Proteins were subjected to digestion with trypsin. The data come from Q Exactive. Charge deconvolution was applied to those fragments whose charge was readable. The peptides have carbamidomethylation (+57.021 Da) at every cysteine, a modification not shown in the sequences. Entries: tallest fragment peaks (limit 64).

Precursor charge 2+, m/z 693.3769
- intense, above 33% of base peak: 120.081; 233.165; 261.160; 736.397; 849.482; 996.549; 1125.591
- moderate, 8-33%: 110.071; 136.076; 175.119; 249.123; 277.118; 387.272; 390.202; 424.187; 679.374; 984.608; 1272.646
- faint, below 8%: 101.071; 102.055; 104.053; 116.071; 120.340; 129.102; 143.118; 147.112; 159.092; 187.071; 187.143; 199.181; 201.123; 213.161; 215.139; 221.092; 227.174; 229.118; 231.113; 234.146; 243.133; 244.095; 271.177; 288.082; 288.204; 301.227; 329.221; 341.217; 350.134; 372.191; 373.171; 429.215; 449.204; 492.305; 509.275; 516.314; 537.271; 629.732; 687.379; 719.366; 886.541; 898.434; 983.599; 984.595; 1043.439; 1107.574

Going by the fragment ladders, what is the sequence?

The precursor m/z of 693.3769 at charge 2+ translates to a neutral mass of 1384.739 Da.

With water plus a proton (19.018) as the starting point, the y ladder from the C-terminus reads:
y1 175.119: +156.101 = R
y2 288.204: +113.085 = L/I
y3 387.272: +99.068 = V
y4 516.314: +129.042 = E
y5 679.374: +163.060 = Y
y6 736.397: +57.023 = G
y7 849.482: +113.085 = L/I
y8 996.549: +147.067 = F
y9 1125.591: +129.042 = E
Intact peptide (MH+) less the final y ion: 260.16 = a gap consistent with F + L/I

b-ion ladder, read starting at the N-terminus, from a single proton (1.007):
b2 261.160: +260.153 = a gap consistent with F + L/I
b3 390.202: +129.042 = E
b4 537.271: +147.069 = F

What the steps support is (260.153 Da)EFLGYEVLR; they leave the rest open. Leu and Ile weigh the same, so both are written L.

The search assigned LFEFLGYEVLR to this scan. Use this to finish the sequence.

LF accounts for the 260.153 gap (calc. 260.152).
Whole peptide: calculated 1384.739 Da, measured 1384.739.

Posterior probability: 99%
Identified fragments:
* 102.055 = Imm-E
* 120.081 = Imm-F
* 136.076 = Imm-Y
* 175.119 = y1
* 201.123 = int. EV-CO
* 213.161 = int. VL
* 221.092 = int. GY
* 229.118 = int. EV
* 233.165 = a2
* 249.123 = int. FE-CO
* 261.160 = b2
* 271.177 = y2-NH3
* 277.118 = int. FE
* 288.204 = y2
* 350.134 = int. GYE
* 372.191 = b3-H2O
* 387.272 = y3
* 390.202 = b3
* 424.187 = int. FEF
* 449.204 = int. GYEV
* 509.275 = a4
* 516.314 = y4
* 537.271 = b4
* 679.374 = y5
* 719.366 = y6-NH3
* 736.397 = y6
* 849.482 = y7
* 996.549 = y8
* 1107.574 = y9-H2O
* 1125.591 = y9